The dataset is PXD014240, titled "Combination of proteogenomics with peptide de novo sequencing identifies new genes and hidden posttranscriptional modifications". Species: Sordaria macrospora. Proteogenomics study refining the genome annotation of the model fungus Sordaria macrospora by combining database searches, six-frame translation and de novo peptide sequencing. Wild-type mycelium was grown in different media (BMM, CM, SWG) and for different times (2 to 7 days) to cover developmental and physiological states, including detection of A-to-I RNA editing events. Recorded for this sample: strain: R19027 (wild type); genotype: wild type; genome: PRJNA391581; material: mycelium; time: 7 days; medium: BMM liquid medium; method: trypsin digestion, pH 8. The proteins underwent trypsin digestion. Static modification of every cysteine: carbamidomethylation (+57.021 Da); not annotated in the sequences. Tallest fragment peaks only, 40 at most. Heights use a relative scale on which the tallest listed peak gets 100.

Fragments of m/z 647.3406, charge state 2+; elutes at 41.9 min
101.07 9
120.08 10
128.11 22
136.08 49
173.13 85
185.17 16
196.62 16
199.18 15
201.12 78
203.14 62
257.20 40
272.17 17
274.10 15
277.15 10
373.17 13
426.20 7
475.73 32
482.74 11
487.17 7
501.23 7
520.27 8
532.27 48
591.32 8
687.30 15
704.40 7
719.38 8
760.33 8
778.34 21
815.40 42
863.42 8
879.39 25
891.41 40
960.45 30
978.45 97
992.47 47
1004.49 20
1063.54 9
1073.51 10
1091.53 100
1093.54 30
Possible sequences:
- VTGDQADKYLIA | high
Formula: C57H92N14O20
Theoretical neutral mass: 1292.6612 Da
Explained intensity: 54%
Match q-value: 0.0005
Protein: serine--tRNA ligase (SMACR_07013, A0A8S8ZA81)
Species: Sordaria macrospora
Peptide ends: one end was not made by the enzyme
Marked peaks: {"101.07": "Imm-Q", "136.08": "Imm-Y", "173.13": "a_2", "201.12": "b_2", "203.14": "y_2", "274.10": "int TGD", "277.15": "int YL", "373.17": "b_4", "501.23": "b_5", "520.27": "int DKYL", "687.30": "b_7", "704.40": "y_6-H2O", "960.45": "b_9-H2O", "978.45": "b_9", "1063.54": "a_10", "1091.53": "b_10"}